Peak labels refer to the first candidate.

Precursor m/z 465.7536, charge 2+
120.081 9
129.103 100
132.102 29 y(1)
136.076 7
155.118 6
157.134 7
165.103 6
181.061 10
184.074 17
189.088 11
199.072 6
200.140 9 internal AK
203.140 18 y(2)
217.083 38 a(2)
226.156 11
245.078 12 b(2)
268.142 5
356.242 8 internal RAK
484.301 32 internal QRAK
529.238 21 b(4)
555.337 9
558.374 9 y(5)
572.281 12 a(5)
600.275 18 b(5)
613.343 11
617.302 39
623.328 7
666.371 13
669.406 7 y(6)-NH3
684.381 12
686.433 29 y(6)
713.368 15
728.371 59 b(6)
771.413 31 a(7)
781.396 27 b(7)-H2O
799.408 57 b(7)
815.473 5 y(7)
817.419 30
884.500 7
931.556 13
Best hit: DEQRAKAL
Match confidence: 99%
Mods: none
Molecular formula: C38H67N13O14
Calculated monoisotopic mass: 929.4930 Da
Error: -0.4 ppm
Matched intensity: 54%
Bond coverage: 7 of 7
Source protein: Nuclear factor erythroid 2-related factor 3 (NFE2L3, Q9Y4A8)
Protein positions: 538-545
Species: Homo sapiens

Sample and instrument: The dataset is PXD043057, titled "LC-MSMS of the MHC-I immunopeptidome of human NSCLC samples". The biological material was derived from Homo sapiens. Recorded for this sample: material: lung tumor tissue; clinical group: non-small cell lung carcinoma; extract: MHC class I immunoprecipitation (W6/32), eluted peptides. Undigested sample; no protease applied. Instrument: orbitrap.